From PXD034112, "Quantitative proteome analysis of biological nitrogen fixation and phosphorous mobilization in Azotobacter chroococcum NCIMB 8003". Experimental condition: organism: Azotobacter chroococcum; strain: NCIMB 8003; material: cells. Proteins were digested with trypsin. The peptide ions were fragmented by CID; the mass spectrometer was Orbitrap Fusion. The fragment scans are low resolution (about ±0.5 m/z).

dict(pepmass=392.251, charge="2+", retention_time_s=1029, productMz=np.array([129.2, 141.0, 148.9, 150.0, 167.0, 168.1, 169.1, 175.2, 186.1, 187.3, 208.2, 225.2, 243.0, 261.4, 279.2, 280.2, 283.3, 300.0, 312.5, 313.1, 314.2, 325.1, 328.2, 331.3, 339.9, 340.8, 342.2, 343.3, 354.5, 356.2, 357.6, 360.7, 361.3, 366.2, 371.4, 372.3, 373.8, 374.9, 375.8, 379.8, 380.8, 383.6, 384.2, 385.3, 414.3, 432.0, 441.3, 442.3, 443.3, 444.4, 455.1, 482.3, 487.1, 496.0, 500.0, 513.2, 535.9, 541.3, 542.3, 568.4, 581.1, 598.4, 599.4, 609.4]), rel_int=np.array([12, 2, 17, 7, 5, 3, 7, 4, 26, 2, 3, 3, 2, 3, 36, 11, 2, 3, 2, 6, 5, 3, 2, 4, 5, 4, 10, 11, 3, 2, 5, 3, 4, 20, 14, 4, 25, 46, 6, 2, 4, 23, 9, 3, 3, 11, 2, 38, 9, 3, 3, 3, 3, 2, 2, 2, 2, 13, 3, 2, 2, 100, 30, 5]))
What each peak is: y1 = 175.2, y3 = 371.4, y4 = 442.3, y5 = 541.3, y6 = 598.4, b2 = 186.1, b4 = 342.2, b7 = 609.4, b2-NH3 = 169.1, b3-H2O = 225.2, prec-H2O++ = 383.6, y3 13C = 372.3, y4 13C = 443.3, y5 13C = 542.3, y6 13C = 599.4
Potential peptides:
1. GKGVAPVR [98%]
Calculated mass: 782.4763 Da; Bond coverage: 5 of 7; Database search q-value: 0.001; Stretches of unproven order: G1-K2, P6-V7